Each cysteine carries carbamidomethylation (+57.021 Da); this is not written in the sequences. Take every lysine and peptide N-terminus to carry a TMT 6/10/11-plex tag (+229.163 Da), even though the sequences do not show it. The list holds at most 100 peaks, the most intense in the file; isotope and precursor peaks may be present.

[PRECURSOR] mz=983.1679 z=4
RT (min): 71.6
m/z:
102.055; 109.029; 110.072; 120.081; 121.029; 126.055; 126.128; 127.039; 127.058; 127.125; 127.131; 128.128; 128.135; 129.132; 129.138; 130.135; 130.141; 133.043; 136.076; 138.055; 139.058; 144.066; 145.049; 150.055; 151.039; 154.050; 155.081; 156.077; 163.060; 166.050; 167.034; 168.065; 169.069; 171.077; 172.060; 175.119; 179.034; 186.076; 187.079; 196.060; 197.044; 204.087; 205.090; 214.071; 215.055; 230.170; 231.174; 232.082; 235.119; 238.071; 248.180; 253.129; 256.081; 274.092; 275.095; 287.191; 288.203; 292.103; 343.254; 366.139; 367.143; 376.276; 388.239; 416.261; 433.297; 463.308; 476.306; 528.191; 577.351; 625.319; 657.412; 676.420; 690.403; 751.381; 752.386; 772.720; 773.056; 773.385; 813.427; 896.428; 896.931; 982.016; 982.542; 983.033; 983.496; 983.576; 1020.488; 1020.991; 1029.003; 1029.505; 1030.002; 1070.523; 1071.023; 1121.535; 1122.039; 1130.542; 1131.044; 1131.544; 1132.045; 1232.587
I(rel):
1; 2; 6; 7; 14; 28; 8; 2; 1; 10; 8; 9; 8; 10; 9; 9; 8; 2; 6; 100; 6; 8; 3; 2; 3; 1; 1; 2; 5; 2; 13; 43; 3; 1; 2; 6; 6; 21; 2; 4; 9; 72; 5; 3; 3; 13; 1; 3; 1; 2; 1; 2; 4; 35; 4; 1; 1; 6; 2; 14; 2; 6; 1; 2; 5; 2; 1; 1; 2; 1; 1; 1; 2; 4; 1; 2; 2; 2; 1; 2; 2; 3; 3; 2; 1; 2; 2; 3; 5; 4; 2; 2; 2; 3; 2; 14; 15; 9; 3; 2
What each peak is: y_1 at 175.119, y_2 at 288.203, y_3 at 416.261, b_1 at 287.191, b_2 at 388.239, b_5 at 751.381, HexNAc fragment at 138.055, HexNAc fragment at 144.066, HexNAc-2H2O at 168.065, HexNAc-H2O at 186.076, HexNAc at 204.087, NeuAc-H2O at 274.092, NeuAc at 292.103, HexHexNAc at 366.139, Hex2HexNAc at 528.191, Y0++ at 1029.003, Y1++ at 1130.542, E immonium at 102.055, F immonium at 120.081, C(cam) immonium at 133.043, intact tag at 230.170, reporter ion at 126.128, reporter ion at 127.125, reporter ion at 127.131, reporter ion at 128.128, reporter ion at 128.135, reporter ion at 129.132, reporter ion at 129.138, reporter ion at 130.135, reporter ion at 130.141, HexNAc fragment isotope at 139.058, HexNAc-2H2O isotope at 169.069, HexNAc-H2O isotope at 187.079, HexNAc isotope at 205.090, intact tag isotope at 231.174, NeuAc-H2O isotope at 275.095, HexHexNAc isotope at 367.143, b_5 isotope at 752.386, Y0++ isotope at 1029.505, Y0++ 2nd isotope at 1030.002, Y1++ isotope at 1131.044, Y1++ 2nd isotope at 1131.544, Y1++ 3rd isotope at 1132.045
Sequence: GTFTDCALAN(HexNAc3Hex6NeuAc1)MTEQIR
Conf.: good
Mods: an N-glycan of composition HexNAc3Hex6NeuAc1 on N10
Species: Homo sapiens
Residues the ladder does not order: F3-D5, C6-E13

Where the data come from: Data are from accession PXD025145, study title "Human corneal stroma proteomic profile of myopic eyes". Species sampled: Homo sapiens. The sample: run type: fraction series; material: corneal stroma tissue (surgical lenticule); clinical group: myopia; tmt channels: low myopia (3 pools) and high myopia (3 pools); fraction: fraction 5. Proteolysis: trypsin. The measurements used Q Exactive as the mass spectrometer and HCD for fragmentation.